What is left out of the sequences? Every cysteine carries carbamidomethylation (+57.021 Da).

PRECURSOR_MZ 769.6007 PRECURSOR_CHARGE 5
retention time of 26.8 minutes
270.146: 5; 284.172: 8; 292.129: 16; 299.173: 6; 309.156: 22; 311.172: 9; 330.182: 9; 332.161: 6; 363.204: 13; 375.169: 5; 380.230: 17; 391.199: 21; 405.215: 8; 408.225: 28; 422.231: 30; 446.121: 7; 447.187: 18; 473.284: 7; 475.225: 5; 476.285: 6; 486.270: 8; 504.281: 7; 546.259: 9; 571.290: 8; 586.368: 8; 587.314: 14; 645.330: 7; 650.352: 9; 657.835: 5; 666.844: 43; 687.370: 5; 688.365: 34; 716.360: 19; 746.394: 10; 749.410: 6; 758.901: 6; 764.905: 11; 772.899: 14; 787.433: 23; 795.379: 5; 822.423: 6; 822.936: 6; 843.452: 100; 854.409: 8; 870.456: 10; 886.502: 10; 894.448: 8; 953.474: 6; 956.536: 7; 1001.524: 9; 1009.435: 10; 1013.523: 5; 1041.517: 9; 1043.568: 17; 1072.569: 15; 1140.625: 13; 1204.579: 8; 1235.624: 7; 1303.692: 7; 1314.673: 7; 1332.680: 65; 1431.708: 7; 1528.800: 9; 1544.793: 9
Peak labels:
| m/z | ion |
|---|---|
| 1332.68 | y12 |
| 666.84 | y12^2 |
| 688.37 | y6 |
| 408.23 | internal-PNPV |
| 787.43 | y7 |
| 309.16 | internal-PNP |
| 391.20 | b4 |
| 716.36 | b14^2 |
| 447.19 | internal-PYAD |
| 292.13 | internal-GAY |
| 1072.57 | y10 |
| 587.31 | y5 |
| 772.90 | b15^2 |
| 363.20 | a4 |
| 764.91 | y14^2 |
| 870.46 | y16^2 |
| 886.50 | y8 |
| 1544.79 | b15 |
| 311.17 | internal-NPV |
| 1528.80 | y14 |
| 1001.52 | y9 |
| 546.26 | internal-PYADV |
| 284.17 | y2 |
| 1204.58 | b11 |
| 405.22 | internal-GAYL |
| 486.27 | y4 |
| 504.28 | b5 |
| 1431.71 | b14 |
| 1314.67 | y12-H2O |
| 1235.62 | y11 |
| 299.17 | internal-VAAG |
| 476.29 | a5 |
| 332.16 | internal-PYA |
| 822.42 | b16^2 |
| 657.84 | y12-H2O^2 |
| 375.17 | internal-YPN |
Rank 1: VGAYLFVDMAHVAGLVAAGVYPNPVPYADVVTTTTHK (0.99)
Formula: C178H271N43O50S
Precursor error: -0.9 ppm
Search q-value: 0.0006
Stretches of unproven order: V1-Y4, F6-H11, V12-G14, A17-Y21, P22-N23, P24-V25, H36-K37

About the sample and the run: The peptides come from proteins digested with trypsin. Mass spectrometer Q Exactive, fragmentation HCD.